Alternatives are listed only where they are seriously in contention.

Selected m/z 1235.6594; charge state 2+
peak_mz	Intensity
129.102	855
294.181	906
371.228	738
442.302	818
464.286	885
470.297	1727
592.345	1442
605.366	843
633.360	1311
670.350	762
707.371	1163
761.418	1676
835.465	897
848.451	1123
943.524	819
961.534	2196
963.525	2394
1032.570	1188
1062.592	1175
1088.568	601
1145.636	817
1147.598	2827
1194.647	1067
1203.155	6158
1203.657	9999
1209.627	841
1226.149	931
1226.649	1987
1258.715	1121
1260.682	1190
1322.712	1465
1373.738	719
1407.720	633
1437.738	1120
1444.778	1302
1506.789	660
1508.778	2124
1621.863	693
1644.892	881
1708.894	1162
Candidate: KLEVYQSIADLM[Oxidation]VGAKDQAVFK isolated at M+1 - high, 99%
Modifications: oxidation on M12
Chemical formula: C111H181N27O34S
Theoretical neutral mass: 2468.2985 Da
Cleavages seen: 16 of 21
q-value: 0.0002
Source protein: Myosin-binding protein C, cardiac-type (MYBPC3, Q14896)
Protein positions: 544-565
Order taken from the database: K1-E3, G14-A15, A19-V20, F21-K22
Annotated peaks: 129.102 -> y_1-H2O, 294.181 -> y_2, 371.228 -> b_3, 442.302 -> a_4, 464.286 -> y_4, 470.297 -> b_4, 592.345 -> y_5, 605.366 -> a_5, 633.360 -> b_5, 707.371 -> y_6, 761.418 -> b_6, 835.465 -> y_7, 848.451 -> b_7, 943.524 -> b_8-H2O, 961.534 -> b_8, 963.525 -> y_9, 1032.570 -> b_9, 1062.592 -> y_10, 1088.568 -> b_20++, 1145.636 -> y_11-CH4SO, 1147.598 -> b_10, 1203.155 -> precursor-CH4SO++, 1203.657 -> precursor-CH4SO++ isotope, 1209.627 -> y_11, 1226.149 -> precursor-H2O++, 1226.649 -> precursor-NH3++, 1258.715 -> y_12-CH4SO, 1260.682 -> b_11, 1322.712 -> y_12, 1373.738 -> y_13-CH4SO, 1407.720 -> b_12, 1437.738 -> y_13, 1444.778 -> y_14-CH4SO, 1506.789 -> b_13, 1508.778 -> y_14, 1621.863 -> y_15, 1644.892 -> y_16-CH4SO, 1708.894 -> y_16

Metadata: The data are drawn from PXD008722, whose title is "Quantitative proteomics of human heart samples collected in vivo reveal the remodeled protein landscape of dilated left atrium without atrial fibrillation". Sample origin: Homo sapiens. Sample details: material: right atrium biopsy; clinical group: mitral valve regurgitation; fraction: 5. The peptides come from proteins digested with trypsin. Precursors were fragmented using HCD; instrument: Q Exactive.